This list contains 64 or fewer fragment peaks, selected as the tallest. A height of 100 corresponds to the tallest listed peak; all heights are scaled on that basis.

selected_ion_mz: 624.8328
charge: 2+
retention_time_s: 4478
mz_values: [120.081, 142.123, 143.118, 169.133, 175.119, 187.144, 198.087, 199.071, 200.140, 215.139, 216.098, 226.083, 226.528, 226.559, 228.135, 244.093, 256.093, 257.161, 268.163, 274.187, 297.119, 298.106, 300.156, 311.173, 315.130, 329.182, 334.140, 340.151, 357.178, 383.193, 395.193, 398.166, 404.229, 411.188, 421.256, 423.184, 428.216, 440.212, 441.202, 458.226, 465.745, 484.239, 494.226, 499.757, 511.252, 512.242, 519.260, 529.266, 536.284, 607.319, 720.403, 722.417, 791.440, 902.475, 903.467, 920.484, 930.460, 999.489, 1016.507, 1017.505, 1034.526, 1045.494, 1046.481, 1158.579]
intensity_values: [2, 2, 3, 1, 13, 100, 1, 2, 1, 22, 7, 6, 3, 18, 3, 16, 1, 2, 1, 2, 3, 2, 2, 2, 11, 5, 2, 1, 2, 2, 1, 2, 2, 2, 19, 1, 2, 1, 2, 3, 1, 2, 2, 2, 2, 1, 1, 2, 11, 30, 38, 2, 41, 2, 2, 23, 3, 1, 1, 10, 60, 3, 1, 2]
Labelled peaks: 120.081 is imm(F); 175.119 is y1+; 187.144 is a2+; 200.140 is internal LN-CO; 215.139 is b2+; 216.098 is internal NE-CO; 226.083 is internal NE-H2O; 228.135 is internal LN; 244.093 is internal NE; 257.161 is y2-NH3+; 274.187 is y2+; 297.119 is internal NEA-H2O; 300.156 is internal LAD; 311.173 is b3-H2O+; 315.130 is internal NEA; 329.182 is b3+; 334.140 is internal ADF; 357.178 is internal LNE; 404.229 is y3-NH3+; 421.256 is y3+; 428.216 is internal LNEA; 440.212 is b4-H2O+; 441.202 is b4-NH3+; 458.226 is b4+; 511.252 is b5-H2O+; 519.260 is y4-NH3+; 529.266 is b5+; 536.284 is y4+; 607.319 is y5+; 720.403 is y6+; 791.440 is y7+; 902.475 is y8-H2O+; 920.484 is y8+; 1016.507 is y9-H2O+; 1017.505 is y9-NH3+; 1034.526 is y9+
Candidate peptides: {"TLNEALADFVR": "99%"}
Modified residues: none | Chemical formula: C55H89N15O18 | Backbone bonds with an ion: 9 of 10 | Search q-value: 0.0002 | Order taken from the database: T1-L2

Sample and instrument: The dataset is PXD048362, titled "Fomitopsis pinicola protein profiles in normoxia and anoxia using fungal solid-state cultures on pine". The biological source of the sample is Fomitopsis pinicola. Protease used: trypsin. Mass spectrometer used: Orbitrap Exploris 480.